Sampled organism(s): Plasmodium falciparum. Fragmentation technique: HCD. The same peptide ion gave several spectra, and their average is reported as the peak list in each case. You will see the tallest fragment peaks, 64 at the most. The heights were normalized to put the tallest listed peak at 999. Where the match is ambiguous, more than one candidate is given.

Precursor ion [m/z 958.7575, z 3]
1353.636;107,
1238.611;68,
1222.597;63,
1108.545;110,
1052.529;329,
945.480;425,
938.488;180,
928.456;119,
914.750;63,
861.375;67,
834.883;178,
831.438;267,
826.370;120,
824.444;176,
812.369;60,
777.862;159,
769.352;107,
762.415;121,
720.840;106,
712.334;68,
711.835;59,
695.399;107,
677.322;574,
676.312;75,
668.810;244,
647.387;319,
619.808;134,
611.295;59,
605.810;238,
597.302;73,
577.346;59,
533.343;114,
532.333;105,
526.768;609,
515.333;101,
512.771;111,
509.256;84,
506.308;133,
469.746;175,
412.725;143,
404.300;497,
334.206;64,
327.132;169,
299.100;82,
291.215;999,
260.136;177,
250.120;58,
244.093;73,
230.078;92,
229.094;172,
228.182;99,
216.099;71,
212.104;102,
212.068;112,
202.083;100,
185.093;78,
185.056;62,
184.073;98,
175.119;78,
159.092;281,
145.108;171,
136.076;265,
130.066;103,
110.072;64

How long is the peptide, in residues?
19 residues long.

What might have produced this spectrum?
(itraq4)-DK(itraq4)YENNWDSNNYNS(ph)DNEIK(itraq4) (confidence 0.99)

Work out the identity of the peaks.
Imm-Y (136.076); intact tag (145.108); Imm-W (159.092); internal SN-H2O (184.073); internal SN (202.083); internal EN-CO (216.099); internal NN (229.094); internal DN (230.078); internal EN (244.093); b1 (260.136); y1 (291.215); y2 (404.300); b4^2 (412.725); b5^2 (469.746); y3-H2O (515.333); b6^2 (526.768); b2 (532.333); y3 (533.343); b7-NH3^2 (611.295); b7^2 (619.808); y4 (647.387); b8-NH3^2 (668.810); b8^2 (677.322); b3 (695.399); b9-H2O^2 (711.835); b9-H2O^2 isotope (712.334); b9^2 (720.840); y5 (762.415); b10-NH3^2 (769.352); b10^2 (777.862); b4 (824.444); b11-NH3^2 (826.370); y6-H3PO4 (831.438); b11^2 (834.883); b5 (938.488); y7-H3PO4 (945.480); b6 (1052.529); y8-H3PO4 (1108.545); y9-H3PO4 (1222.597); b7 (1238.611); b8 (1353.636)

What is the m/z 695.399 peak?
Ion: b3. m/z: 695.399. Corresponds to the first 3 residues (DKY), charge 1+.

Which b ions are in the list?
b1, b2, b3, b4, b5, b6, b7, b8, b9, b10 and b11.

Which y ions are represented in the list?
y1, y2, y3, y4 and y5.